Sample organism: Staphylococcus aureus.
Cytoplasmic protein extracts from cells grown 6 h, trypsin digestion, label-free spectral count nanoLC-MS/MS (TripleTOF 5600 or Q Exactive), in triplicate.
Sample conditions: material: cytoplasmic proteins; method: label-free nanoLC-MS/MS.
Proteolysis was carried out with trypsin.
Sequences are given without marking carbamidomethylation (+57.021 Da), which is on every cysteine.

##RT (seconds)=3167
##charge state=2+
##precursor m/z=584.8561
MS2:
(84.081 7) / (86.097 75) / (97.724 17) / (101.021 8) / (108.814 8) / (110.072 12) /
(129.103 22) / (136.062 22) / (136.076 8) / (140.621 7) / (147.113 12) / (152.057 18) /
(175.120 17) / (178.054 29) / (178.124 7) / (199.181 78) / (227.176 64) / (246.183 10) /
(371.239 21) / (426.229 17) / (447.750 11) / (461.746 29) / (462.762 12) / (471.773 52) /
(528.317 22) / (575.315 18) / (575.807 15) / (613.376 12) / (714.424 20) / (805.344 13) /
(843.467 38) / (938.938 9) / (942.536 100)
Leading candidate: IIVETNKPVR
Probability: 0.70
Competing matches: LLVETNKPVR 0.25
Mass alone cannot separate the I and L versions.
Precursor neutral mass: 1167.698 Da
Labelled peaks, taking the likeliest candidate:
175.120  y1
371.239  y3
613.376  y5
714.424  y6
843.467  y7
942.536  y8
471.773  y8++
528.317  y9++
227.176  b2
462.762  y8-H2O++
199.181  a2
84.081  immonium K-NH3
86.097  immonium L/I